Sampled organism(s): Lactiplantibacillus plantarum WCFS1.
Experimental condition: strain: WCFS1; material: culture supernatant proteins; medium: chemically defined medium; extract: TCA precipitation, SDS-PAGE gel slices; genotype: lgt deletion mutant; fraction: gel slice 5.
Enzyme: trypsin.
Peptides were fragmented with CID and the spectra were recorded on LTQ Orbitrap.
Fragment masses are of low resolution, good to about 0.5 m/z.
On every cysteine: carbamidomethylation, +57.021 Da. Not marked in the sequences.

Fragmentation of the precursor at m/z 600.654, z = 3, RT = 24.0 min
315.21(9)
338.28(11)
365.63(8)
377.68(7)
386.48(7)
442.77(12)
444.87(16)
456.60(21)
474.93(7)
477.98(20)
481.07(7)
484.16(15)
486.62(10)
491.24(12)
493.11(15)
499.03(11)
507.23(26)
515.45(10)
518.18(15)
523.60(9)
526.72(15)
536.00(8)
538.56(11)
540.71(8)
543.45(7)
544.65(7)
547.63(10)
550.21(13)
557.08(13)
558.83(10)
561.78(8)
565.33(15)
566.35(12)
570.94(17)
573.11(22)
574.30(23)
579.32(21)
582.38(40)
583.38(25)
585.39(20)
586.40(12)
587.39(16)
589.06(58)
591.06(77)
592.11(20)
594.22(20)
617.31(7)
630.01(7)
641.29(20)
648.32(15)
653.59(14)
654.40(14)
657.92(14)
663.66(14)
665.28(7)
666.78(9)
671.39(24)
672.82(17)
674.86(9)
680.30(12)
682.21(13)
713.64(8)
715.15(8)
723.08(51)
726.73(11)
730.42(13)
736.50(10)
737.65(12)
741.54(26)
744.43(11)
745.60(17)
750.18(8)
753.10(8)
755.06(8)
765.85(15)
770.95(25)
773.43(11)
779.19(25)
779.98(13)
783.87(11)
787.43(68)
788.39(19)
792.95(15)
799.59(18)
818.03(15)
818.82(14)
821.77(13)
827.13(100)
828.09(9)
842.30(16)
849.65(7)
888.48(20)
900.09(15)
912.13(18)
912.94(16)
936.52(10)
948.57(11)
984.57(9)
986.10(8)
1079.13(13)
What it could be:
1) SHLIGYQLTGQNNNIK	99%
Chemical formula: C78H126N24O25; Theoretical neutral mass: 1798.9326 Da; Bonds covered: 7 of 15; From protein: DNA entry nuclease (lp_0688, F9ULS5); Location: 221-236; Observed mass: 1798.940 Da
Fragment matches: [(827.13, "b15++"), (591.06, "b11-H2O++"), (787.43, "y7+"), (723.08, "y13-H2O++"), (770.95, "b14++"), (671.39, "b6+"), (888.48, "y8+"), (444.87, "y8++"), (565.33, "y10++"), (730.42, "y6+"), (338.28, "b3+"), (536.00, "b10++"), (365.63, "y6++")]